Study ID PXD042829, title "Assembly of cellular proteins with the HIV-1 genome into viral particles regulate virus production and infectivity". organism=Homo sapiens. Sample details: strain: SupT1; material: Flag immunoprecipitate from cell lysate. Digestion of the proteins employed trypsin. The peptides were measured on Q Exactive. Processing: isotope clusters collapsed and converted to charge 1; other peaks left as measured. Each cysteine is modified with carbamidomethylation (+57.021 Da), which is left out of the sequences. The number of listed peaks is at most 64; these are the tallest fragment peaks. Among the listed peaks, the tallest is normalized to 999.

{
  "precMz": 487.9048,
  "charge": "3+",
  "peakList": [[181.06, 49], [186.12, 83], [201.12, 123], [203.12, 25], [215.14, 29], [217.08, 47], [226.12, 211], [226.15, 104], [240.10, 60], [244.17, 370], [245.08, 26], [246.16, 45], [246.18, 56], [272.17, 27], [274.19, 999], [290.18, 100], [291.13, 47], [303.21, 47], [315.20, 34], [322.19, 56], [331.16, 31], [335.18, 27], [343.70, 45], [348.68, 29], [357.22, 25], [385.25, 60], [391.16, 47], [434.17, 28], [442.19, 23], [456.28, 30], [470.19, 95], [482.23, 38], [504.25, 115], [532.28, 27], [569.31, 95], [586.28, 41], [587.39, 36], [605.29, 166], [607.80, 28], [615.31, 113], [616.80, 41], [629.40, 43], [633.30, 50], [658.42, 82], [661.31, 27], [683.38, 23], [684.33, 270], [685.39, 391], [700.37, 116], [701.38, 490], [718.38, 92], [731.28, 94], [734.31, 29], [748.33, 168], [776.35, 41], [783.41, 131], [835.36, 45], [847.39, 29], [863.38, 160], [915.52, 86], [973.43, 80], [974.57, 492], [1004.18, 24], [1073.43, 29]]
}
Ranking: {"KDENKVDGM(ox)NAPK": "fairly high"}
Modified residues: oxidation on M9; Calculated monoisotopic mass: 1460.6929 Da; Precursor mass error: -0.3 ppm; Backbone bonds with an ion: 5 of 12; Source protein: Eukaryotic translation initiation factor 4B (EIF4B, P23588); Organism: Homo sapiens; Precursor neutral mass: 1460.693 Da; Stretches of unproven order: K1-K5, G8-N10, P12-K13
Ion assignments:
226.12  b2-18
226.15  y2-18
244.17  y2
315.20  y3
470.19  b4-17
482.23  prec-17^3
569.31  y6-64
615.31  b5
633.30  y6
684.33  y7-64
748.33  y7
847.39  y8